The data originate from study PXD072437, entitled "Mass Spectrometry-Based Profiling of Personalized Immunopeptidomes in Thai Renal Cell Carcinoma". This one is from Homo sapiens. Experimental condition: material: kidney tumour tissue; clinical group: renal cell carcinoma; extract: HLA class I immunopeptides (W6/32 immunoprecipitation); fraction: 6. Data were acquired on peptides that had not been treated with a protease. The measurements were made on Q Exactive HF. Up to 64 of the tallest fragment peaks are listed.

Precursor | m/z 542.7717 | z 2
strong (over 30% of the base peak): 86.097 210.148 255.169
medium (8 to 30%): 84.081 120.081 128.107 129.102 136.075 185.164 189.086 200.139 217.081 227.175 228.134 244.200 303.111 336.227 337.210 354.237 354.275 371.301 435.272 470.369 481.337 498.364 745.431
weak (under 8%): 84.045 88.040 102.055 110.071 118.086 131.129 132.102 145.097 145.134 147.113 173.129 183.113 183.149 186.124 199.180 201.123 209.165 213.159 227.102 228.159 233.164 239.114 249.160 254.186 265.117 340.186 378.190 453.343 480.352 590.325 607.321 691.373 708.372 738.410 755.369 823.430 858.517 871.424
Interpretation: SEIPEIIHM[Oxidation] (confidence 0.60); SEIPEIIH[Oxidation]M (confidence 0.10)
These differ only in where the modification sits.
Annotation under the best match:
immonium E-H2O	84.045
immonium L/I	86.097
immonium E	102.055
immonium H	110.071
a2	189.086
b2	217.081
y2-CH4SO	239.114
y2	303.111
int EIP	340.186
y6++	378.190
y6-CH4SO	691.373
y6	755.369